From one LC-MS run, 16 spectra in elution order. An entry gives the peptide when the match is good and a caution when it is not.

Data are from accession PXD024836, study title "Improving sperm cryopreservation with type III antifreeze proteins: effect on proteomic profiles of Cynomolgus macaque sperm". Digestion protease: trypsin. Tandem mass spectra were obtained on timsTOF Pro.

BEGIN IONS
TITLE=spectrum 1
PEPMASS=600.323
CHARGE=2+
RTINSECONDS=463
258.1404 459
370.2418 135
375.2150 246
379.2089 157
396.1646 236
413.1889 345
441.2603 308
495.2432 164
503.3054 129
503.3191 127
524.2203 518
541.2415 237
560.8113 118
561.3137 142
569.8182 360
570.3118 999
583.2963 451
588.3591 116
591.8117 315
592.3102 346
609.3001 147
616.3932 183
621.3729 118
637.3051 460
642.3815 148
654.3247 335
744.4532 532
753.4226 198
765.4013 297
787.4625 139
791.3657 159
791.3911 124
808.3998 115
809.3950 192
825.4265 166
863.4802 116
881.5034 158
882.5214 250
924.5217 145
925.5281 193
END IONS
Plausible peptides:
1. QFHQIK[Carbamyl]VEK (good)
Monoisotopic mass: 1198.6459 Da
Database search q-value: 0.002
Fragment annotation: 375.2150 y3 | 787.4625 y6 | 413.1889 b3 | 541.2415 b4 | 654.3247 b5 | 825.4265 b6 | 924.5217 b7 | 258.1404 y2-H2O | 642.3815 y5-NH3 | 396.1646 b3-NH3 | 524.2203 b4-NH3 | 637.3051 b5-NH3 | 808.3998 b6-NH3 | 591.8117 precursor-NH3²⁺ | 592.3102 precursor-NH3²⁺ 13C

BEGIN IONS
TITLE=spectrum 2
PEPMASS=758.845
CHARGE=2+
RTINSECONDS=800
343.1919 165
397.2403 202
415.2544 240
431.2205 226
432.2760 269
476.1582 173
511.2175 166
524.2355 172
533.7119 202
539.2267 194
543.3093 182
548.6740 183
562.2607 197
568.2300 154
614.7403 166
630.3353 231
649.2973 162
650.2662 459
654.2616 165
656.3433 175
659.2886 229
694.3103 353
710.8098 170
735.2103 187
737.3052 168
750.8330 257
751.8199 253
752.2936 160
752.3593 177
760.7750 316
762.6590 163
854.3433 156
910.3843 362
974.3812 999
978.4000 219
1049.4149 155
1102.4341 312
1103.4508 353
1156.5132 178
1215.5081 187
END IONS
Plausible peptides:
1. ISTLQSEGYM[Oxidation]SER (tentative)
Fragment annotation: 974.3812 y8 | 1102.4341 y9 | 1215.5081 y10 | 415.2544 b4 | 543.3093 b5 | 630.3353 b6 | 694.3103 y6-CH4SO | 910.3843 y8-CH4SO | 650.2662 y11-NH3²⁺ | 397.2403 b4-H2O | 343.1919 TLQ internal

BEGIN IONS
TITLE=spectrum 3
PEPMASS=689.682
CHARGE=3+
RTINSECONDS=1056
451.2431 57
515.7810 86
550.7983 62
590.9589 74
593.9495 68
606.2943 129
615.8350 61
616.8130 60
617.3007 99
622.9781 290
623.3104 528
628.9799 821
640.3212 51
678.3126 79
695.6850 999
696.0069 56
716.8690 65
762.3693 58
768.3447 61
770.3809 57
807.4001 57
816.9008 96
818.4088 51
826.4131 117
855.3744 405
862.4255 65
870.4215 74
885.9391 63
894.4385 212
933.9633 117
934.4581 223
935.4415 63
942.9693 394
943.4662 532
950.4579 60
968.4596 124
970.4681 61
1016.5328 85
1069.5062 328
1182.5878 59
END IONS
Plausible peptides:
1. S[Dehydrated]LPHENKPLTLSDYQTNK (speculative)
Fragment annotation: 768.3447 y6 | 855.3744 y7 | 968.4596 y8 | 1069.5062 y9 | 1182.5878 y10 | 640.3212 y11²⁺ | 894.4385 y15²⁺ | 942.9693 y16²⁺ | 628.9799 y16³⁺ | 816.9008 y14-H2O²⁺ | 933.9633 y16-H2O²⁺ | 934.4581 y16-NH3²⁺ | 770.3809 b7-H2O | 606.2943 PHENK internal | 943.4662 y16²⁺ 13C

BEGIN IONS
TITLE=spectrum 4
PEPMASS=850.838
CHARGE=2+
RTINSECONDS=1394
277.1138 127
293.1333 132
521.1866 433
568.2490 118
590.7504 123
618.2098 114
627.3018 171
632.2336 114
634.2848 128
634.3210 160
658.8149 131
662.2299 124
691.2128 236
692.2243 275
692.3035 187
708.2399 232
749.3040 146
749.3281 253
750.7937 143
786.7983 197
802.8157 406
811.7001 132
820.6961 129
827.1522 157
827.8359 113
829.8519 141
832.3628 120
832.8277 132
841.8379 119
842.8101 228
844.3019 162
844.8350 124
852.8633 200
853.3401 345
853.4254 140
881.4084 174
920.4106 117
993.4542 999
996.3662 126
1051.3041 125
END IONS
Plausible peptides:
1. DAEDNYPFGTC[Carbamidomethyl]QQR (tentative)
Fragment annotation: 692.3035 y5 | 749.3281 y6 | 993.4542 y8 | 708.2399 b6 | 749.3040 y12-NH3²⁺ | 691.2128 b6-NH3 | 841.8379 precursor-H2O²⁺

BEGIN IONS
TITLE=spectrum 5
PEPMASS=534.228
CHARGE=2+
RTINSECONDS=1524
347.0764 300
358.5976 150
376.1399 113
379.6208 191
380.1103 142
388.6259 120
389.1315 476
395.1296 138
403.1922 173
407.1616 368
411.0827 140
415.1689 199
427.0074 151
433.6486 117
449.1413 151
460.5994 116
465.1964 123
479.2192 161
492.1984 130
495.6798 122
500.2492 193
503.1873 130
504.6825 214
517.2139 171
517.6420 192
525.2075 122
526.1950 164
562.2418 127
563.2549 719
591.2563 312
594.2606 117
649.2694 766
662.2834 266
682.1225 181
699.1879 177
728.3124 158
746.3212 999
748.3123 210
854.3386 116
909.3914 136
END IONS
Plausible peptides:
1. SAYPSFC[Carbamidomethyl]VH (firm)
Monoisotopic mass: 1066.4542 Da
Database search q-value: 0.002
Fragment annotation: 415.1689 y3 | 562.2418 y4 | 649.2694 y5 | 746.3212 y6 | 909.3914 y7 | 728.3124 y6-H2O | 591.2563 PSFC[Carbamidomethyl]V internal

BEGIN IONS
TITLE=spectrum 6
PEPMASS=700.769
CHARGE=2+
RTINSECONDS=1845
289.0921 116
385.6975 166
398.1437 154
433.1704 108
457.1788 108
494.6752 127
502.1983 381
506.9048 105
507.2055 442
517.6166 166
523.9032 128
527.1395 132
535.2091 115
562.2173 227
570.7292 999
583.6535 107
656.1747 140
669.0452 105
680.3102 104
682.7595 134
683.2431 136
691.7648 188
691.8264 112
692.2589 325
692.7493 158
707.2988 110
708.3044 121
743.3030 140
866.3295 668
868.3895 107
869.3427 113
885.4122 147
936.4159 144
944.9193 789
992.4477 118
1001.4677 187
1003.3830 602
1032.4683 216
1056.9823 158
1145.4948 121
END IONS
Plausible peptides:
1. MEHHC[Carbamidomethyl]NNSTDR (tentative)
Fragment annotation: 866.3295 y7 | 1003.3830 y8 | 502.1983 y8²⁺ | 570.7292 y9²⁺ | 398.1437 b3 | 535.2091 b4 | 562.2173 y9-NH3²⁺ | 507.2055 a4 | 691.7648 precursor-H2O²⁺ | 692.2589 precursor-NH3²⁺

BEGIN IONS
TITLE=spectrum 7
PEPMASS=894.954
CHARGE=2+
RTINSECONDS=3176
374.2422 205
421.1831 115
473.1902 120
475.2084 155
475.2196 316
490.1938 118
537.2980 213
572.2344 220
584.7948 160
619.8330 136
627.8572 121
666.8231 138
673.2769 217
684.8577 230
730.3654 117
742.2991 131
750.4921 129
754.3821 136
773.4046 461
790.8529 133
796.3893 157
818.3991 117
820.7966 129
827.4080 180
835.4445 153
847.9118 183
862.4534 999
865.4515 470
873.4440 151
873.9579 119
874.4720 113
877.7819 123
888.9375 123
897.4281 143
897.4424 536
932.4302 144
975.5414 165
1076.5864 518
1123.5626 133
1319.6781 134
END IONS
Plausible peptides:
1. [Carbamyl]-LNKHGIEFSVISSSEV (speculative)
2. LNK[Carbamyl]HGIEFSVISSSEV (speculative)
Fragment annotation (top candidate): 835.4445 b7 | 684.8577 b12²⁺ | 827.4080 b15-H2O²⁺

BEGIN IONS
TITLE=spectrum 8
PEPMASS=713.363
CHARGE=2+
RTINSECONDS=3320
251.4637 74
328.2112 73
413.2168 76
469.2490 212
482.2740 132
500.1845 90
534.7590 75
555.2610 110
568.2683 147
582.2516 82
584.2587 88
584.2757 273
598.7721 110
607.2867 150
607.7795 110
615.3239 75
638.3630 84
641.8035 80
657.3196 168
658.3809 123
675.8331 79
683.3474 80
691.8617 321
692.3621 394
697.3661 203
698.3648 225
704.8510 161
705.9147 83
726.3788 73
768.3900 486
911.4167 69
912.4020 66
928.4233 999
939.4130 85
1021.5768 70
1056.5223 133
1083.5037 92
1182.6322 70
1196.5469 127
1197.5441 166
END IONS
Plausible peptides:
1. LVNK[Carbamyl]C[Carbamidomethyl]ALDFFR (fair)
Fragment annotation: 469.2490 y3 | 584.2757 y4 | 697.3661 y5 | 768.3900 y6 | 928.4233 y7 | 607.2867 y9²⁺ | 1196.5469 y9-NH3 | 598.7721 y9-NH3²⁺ | 413.2168 b7-NH3²⁺ | 704.8510 precursor-NH3²⁺ | 1197.5441 y9-NH3 13C

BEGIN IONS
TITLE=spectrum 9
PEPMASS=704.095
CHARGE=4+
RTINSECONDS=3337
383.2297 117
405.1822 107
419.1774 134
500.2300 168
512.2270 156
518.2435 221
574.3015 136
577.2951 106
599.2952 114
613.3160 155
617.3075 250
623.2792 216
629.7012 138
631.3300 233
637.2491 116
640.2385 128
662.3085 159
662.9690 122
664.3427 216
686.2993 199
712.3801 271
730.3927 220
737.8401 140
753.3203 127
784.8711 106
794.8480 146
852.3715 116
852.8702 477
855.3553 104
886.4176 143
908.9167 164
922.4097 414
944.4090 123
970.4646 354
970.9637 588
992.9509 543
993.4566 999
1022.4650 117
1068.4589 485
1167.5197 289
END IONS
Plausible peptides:
1. IVSTTEVVPALDDLN[Deamidated]SHVTC[Carbamidomethyl]SVYHR (fair)
Fragment annotation: 574.3015 y4 | 922.4097 y7 | 623.2792 y10²⁺ | 794.8480 y13²⁺ | 852.3715 y14²⁺ | 908.9167 y15²⁺ | 992.9509 y17²⁺ | 662.3085 y17³⁺ | 631.3300 b6 | 730.3927 b7 | 383.2297 b4-H2O | 613.3160 b6-H2O | 712.3801 b7-H2O | 419.1774 STTE internal | 993.4566 y17²⁺ 13C

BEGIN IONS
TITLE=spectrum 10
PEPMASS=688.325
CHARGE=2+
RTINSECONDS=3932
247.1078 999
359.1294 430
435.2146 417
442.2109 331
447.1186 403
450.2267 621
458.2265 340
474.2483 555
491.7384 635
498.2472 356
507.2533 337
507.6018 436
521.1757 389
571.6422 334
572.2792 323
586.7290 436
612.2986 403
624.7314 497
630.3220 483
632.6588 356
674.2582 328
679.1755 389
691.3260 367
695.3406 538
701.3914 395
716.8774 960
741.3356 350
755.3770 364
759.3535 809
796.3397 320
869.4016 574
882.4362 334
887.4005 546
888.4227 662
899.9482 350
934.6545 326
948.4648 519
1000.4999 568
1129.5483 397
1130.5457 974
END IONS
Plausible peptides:
1. EPALGGSFAGLEPM (fair)
Fragment annotation: 247.1078 y2 | 612.2986 b7 | 759.3535 b8 | 887.4005 b10 | 1000.4999 b11 | 1129.5483 b12 | 450.2267 b5-H2O | 507.2533 b6-H2O | 741.3356 b8-H2O | 869.4016 b10-H2O

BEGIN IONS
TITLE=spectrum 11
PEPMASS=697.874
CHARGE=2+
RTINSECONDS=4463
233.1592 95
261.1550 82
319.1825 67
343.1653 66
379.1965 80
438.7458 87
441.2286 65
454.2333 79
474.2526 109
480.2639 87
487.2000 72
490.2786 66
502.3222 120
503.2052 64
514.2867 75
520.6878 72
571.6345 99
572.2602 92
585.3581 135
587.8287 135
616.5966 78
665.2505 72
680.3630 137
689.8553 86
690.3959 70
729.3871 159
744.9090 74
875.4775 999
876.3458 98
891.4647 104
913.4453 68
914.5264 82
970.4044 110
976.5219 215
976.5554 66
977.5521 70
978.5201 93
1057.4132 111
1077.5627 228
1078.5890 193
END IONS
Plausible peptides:
1. GFLTTPFEELIK (fair)
Fragment annotation: 502.3222 y4 | 875.4775 y7 | 976.5219 y8 | 1077.5627 y9 | 480.2639 y8-NH3²⁺ | 729.3871 PFEELI internal

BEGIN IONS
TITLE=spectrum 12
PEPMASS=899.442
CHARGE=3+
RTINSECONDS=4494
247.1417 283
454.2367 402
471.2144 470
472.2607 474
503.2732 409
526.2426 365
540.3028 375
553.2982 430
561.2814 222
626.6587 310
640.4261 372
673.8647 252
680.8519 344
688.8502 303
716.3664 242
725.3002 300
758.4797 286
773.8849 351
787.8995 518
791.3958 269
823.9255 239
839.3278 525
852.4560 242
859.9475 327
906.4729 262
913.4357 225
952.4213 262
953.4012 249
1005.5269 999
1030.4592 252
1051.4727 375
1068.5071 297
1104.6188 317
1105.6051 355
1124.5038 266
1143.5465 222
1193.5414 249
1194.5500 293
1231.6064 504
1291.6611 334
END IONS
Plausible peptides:
1. HTPELSQLVVN[Deamidated]AGGVAAVIDC[Carbamidomethyl]IGSC[Carbamidomethyl]K (speculative)
Fragment annotation: 839.3278 y7 | 952.4213 y8 | 1051.4727 y9 | 526.2426 y9²⁺ | 1193.5414 y11 | 906.4729 b8 | 1005.5269 b9 | 503.2732 b9²⁺ | 1104.6188 b10 | 787.8995 b16²⁺ | 1143.5465 b23-NH3²⁺ | 1194.5500 y11 13C

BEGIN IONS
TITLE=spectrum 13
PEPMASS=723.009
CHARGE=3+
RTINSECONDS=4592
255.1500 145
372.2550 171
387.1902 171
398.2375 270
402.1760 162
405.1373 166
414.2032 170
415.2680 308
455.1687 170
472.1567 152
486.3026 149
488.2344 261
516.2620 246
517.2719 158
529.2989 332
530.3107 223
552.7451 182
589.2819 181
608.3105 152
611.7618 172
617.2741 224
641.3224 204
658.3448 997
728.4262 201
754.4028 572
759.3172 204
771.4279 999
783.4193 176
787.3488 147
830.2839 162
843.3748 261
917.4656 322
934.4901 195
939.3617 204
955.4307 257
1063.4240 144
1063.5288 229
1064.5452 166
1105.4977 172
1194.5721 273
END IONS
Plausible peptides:
1. GITWGEDTLMEYLENPK[Carbamyl]K (speculative)
2. GITWGEDTLMEYLENPKK[Carbamyl] (speculative)
Fragment annotation (top candidate): 415.2680 y3 | 529.2989 y4 | 658.3448 y5 | 771.4279 y6 | 934.4901 y7 | 1063.5288 y8 | 1194.5721 y9 | 759.3172 b7 | 398.2375 y3-NH3 | 641.3224 y5-NH3 | 754.4028 y6-NH3 | 917.4656 y7-NH3 | 589.2819 y9-NH3²⁺ | 955.4307 b9-H2O

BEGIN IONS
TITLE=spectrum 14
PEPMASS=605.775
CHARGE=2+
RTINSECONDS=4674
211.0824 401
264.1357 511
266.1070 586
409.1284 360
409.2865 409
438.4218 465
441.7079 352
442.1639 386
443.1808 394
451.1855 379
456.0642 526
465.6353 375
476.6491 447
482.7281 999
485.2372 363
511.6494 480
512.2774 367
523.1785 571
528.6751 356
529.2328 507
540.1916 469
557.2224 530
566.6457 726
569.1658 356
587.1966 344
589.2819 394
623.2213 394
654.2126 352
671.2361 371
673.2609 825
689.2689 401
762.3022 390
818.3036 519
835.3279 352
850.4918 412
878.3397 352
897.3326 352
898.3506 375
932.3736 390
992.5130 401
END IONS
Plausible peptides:
1. NVNDNMFLPF (tentative)
Fragment annotation: 443.1808 b4 | 557.2224 b5 | 835.3279 b7 | 671.2361 b6-NH3 | 818.3036 b7-NH3 | 529.2328 a5

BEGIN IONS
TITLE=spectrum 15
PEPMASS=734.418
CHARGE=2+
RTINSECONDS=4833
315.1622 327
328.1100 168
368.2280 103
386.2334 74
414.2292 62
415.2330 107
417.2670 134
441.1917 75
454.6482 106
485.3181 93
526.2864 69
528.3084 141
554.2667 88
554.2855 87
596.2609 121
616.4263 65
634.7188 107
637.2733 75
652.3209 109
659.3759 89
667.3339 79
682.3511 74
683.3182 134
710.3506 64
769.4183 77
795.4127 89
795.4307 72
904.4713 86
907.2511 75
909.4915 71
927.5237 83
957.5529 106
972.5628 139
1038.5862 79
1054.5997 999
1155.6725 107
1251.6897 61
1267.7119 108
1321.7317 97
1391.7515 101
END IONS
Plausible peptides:
1. SLNVPDDILQLLK (good)
Monoisotopic mass: 1466.8344 Da
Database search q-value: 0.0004
Fragment annotation: 957.5529 y8 | 1054.5997 y9 | 1267.7119 y11 | 315.1622 b3 | 414.2292 b4 | 1321.7317 b12 | 386.2334 a4 | 328.1100 PDD internal | 441.1917 PDDI internal

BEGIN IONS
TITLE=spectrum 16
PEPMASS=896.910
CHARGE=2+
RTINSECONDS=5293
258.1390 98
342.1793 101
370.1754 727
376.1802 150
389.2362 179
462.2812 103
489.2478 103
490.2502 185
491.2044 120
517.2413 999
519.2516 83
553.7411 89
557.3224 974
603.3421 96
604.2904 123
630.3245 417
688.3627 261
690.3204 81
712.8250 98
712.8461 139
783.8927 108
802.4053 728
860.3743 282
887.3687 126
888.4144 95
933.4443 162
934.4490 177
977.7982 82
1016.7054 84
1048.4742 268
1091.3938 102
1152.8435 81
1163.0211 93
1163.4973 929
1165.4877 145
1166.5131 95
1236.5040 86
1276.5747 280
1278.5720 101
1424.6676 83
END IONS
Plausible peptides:
1. C[Pyro-carbamidomethyl]IIFIDDMNMPALEK (fair)
Fragment annotation: 389.2362 y3 | 557.3224 y5 | 688.3627 y6 | 802.4053 y7 | 933.4443 y8 | 1048.4742 y9 | 1163.4973 y10 | 1276.5747 y11 | 370.1754 b3 | 517.2413 b4 | 630.3245 b5 | 860.3743 b7 | 1236.5040 b10 | 258.1390 y2-H2O | 342.1793 a3 | 489.2478 a4 | 376.1802 FID internal | 934.4490 y8 13C